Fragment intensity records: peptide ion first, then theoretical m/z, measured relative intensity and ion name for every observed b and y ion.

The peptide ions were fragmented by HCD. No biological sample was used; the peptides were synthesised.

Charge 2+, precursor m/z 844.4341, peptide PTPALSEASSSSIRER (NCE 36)
175.119	24	y1
199.108	11	b2
304.162	3	y2
367.198	4	b4
496.760	6	y9++
661.339	5	y12++
745.384	100	y14++
795.908	7	y15++
992.512	6	y9
1208.587	6	y11

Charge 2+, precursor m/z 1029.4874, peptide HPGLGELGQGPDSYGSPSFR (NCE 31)
175.119	7	y1
235.119	100	b2
292.140	2	b3
322.187	1	y2
405.224	3	b4
462.246	1	b5
506.272	15	y4
591.289	3	b6
593.304	4	y5
650.326	9	y6
704.373	4	b7
761.394	1	b8
813.389	6	y7
889.453	4	b9
900.421	40	y8
912.432	2	y18++
960.958	65	y19++
1112.501	10	y10
1158.554	4	b12
1169.522	29	y11
1297.581	3	y12
1354.602	25	y13
1465.671	1	b15
1467.686	15	y14
1596.729	3	y15
1653.750	10	y16
1766.834	10	y17
1823.856	30	y18
1920.909	4	y19

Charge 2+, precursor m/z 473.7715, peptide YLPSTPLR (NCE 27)
175.119	1	y1
243.655	1	y4++
277.155	13	b2
288.203	1	y2
335.698	100	y6++
374.207	1	b3
385.256	6	y3
392.240	2	y7++
486.303	8	y4
573.336	13	y5
670.388	92	y6
783.472	1	y7

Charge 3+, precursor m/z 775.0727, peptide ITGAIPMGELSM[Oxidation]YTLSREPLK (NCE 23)
147.113	2	y1
215.139	12	b2
272.160	3	b3
343.198	31	b4
456.282	14	b5
885.942	2	y15++
934.468	100	y16++
991.010	10	y17++
1026.529	3	y18++
1055.040	26	y19++
1105.563	7	y20++

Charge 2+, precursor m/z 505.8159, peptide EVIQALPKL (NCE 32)
132.102	4	y1
229.118	23	b2
260.197	15	y2
335.218	3	y6++
342.202	3	b3
357.250	100	y3
391.760	4	y7++
470.261	1	b4
470.334	15	y4
541.298	3	b5
541.371	30	y5
654.382	1	b6
669.429	24	y6
782.513	28	y7
879.530	1	b8
881.582	1	y8

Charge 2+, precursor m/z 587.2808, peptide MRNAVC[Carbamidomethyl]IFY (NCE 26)
182.081	24	y1
286.652	1	b5++
288.149	1	b2
329.150	49	y2
366.668	17	b6++
423.210	12	b7++
442.234	1	y3
473.229	2	b4
496.744	5	b8++
572.297	19	b5
602.264	3	y4
732.328	32	b6
845.412	100	b7
992.480	37	b8

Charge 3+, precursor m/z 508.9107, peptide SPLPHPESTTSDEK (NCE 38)
147.113	73	y1
185.092	54	b2
276.155	38	y2
298.176	8	b3
391.182	7	y3
478.214	18	y4
497.222	26	y9++
565.752	24	y10++
579.262	21	y5
614.278	11	y11++
670.820	9	y12++
680.310	12	y6
767.342	33	y7
896.384	19	y8
993.437	100	y9
1047.510	8	b10

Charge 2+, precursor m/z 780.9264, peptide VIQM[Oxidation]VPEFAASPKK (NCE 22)
147.113	2	y1
213.160	5	b2
341.218	18	b3
372.261	8	y3
459.293	6	y4
488.254	21	b4
587.322	33	b5
674.850	69	y12++
731.392	14	y13++
974.531	100	y9
1073.599	14	y10
1102.560	3	b10
1189.592	3	b11
1220.634	20	y11
1348.693	10	y12

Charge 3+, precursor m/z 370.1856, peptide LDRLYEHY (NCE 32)
182.081	28	y1
193.113	3	b3++
229.118	2	b2
319.140	66	y2
385.219	30	b3
440.719	32	y6++
448.183	11	y3
464.238	1	b7++
498.233	100	y7++
498.303	4	b4
611.246	8	y4
661.367	2	b5
724.330	6	y5
790.409	8	b6